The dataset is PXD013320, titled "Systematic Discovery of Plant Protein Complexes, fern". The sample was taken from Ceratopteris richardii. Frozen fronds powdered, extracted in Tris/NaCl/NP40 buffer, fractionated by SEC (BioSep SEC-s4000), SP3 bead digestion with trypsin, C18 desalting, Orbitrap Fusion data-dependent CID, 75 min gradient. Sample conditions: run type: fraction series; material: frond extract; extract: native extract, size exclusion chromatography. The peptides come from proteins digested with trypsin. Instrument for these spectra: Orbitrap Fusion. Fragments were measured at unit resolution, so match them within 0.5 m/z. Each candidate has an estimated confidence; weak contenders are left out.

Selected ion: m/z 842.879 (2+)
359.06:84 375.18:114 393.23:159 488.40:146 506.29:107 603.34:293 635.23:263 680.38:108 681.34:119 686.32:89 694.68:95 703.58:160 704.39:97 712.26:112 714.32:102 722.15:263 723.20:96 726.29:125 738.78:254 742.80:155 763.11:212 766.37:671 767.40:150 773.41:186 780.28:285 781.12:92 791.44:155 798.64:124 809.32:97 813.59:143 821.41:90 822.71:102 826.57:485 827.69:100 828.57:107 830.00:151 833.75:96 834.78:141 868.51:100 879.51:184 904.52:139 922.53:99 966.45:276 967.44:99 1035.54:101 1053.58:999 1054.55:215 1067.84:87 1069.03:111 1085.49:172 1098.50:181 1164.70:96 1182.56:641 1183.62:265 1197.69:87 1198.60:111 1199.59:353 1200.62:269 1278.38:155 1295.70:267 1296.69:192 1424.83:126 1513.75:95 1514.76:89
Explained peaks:
506.29: y4
680.38: y6 +SS
1197.69: y10
686.32: b7-H2O
375.18: b4 or y3
488.40: b5 or y4-H2O
833.75: precursor-H2O^2
Potential peptides:
#1 TTGDITDDWSSMISR, probability 90%
Chemical formula: C69H109N19O28S
Calculated mass: 1683.7410 Da
Residues whose order the peaks leave open: T1-I5, T6-W9, M12-R15